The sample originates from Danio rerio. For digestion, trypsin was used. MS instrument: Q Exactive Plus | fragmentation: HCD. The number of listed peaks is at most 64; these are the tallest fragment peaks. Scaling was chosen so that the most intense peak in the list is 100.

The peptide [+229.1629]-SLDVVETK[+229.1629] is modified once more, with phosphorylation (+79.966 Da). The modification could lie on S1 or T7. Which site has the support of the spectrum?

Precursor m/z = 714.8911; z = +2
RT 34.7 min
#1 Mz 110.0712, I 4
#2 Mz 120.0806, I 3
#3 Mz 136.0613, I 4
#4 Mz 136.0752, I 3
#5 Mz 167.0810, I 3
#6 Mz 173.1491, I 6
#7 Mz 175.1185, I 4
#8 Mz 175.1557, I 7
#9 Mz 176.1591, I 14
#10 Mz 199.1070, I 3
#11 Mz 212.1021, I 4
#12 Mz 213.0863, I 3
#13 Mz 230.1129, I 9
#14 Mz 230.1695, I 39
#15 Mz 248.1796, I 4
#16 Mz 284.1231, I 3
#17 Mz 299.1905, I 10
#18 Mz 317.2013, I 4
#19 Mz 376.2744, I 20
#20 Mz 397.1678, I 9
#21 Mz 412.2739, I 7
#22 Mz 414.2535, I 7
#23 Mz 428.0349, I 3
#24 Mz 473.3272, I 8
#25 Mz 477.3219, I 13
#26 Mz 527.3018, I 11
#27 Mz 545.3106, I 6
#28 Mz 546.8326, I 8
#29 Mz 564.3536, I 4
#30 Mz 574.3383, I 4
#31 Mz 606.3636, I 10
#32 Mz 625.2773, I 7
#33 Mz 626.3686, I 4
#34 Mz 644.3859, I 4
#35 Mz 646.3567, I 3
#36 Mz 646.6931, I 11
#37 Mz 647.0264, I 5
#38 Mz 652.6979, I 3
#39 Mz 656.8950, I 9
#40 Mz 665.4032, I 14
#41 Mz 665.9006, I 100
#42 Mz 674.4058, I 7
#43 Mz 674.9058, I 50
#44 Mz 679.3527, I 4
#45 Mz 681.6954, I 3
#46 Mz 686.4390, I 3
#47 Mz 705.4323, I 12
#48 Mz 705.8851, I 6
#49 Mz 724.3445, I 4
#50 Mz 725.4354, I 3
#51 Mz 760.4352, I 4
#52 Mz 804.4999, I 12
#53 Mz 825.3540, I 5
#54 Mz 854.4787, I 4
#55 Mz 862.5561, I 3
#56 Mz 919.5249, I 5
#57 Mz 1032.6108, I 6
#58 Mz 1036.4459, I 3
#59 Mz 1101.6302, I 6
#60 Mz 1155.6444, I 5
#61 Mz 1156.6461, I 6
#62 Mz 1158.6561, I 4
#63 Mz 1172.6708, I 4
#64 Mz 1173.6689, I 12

The location is S1: [+229.1629]-S[+79.9663]LDVVETK[+229.1629]. Supporting ion data: y2 at 477.3219, y4 at 705.4323 and y5 at 804.4999. Fit: S1, not T7.

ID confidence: 0.99
Assignments: 376.2744 = y1 +K[+229.1629], 477.3219 = y2 +T, 606.3636 = y3 +E, 705.4323 = y4 +V, 804.4999 = y5 +V, 919.5249 = y6 +D, 1032.6108 = y7 +L, 397.1678 = b1 +[+229.1629]-S[+79.9663], 625.2773 = b3 +LD, 724.3445 = b4 +V, 412.2739 = b2-H3PO4, 527.3018 = b3-H3PO4, 626.3686 = b4-H3PO4, 725.4354 = b5-H3PO4, 854.4787 = b6-H3PO4, 665.9006 = prec-H3PO4++, 705.8851 = prec-H2O++, 230.1695 = tag ion